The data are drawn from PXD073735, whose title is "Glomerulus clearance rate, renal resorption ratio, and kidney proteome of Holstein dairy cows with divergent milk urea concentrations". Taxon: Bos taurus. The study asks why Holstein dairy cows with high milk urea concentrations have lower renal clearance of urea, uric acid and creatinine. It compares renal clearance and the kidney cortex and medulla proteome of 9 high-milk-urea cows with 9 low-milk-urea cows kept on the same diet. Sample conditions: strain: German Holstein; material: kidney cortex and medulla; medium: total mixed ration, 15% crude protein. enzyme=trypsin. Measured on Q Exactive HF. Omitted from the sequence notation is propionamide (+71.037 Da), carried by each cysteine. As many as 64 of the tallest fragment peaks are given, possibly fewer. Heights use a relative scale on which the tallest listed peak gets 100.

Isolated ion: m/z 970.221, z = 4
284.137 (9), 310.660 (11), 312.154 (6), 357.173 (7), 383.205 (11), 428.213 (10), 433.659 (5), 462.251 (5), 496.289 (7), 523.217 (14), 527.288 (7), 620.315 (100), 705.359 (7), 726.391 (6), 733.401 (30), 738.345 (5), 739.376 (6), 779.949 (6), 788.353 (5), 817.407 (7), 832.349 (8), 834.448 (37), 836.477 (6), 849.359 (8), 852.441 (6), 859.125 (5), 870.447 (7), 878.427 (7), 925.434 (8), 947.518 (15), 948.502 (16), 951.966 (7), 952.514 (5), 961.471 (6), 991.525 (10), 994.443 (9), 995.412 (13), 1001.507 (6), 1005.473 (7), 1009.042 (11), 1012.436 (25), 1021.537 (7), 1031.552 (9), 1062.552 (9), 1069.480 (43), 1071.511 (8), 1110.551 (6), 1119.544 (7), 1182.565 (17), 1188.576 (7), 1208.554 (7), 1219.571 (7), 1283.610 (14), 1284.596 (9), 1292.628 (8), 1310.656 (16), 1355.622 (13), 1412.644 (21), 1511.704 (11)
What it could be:
#1 TYNDLNQYPVFPWVITNYESEELDLTLPSNFR | probable
Molecular formula: C179H257N41O56
Monoisotopic mass: 3876.8523 Da
Source protein: Lipopolysaccharide-responsive and beige-like anchor protein (LRBA, A0A3Q1MGD3)
Observed mass: 3876.855 Da
Interpreted peaks: 284.137 (int PW); 310.660 (y5++); 383.205 (int PWV); 496.289 (int PWVI); 620.315 (y5); 726.391 (int PVFPWV); 733.401 (y6); 817.407 (y7-NH3); 832.349 (b7-NH3); 834.448 (y7); 849.359 (b7); 947.518 (y8); 995.412 (b8-NH3); 1005.473 (y17-H2O++); 1012.436 (b8); 1062.552 (y9); 1208.554 (b10); 1355.622 (b11)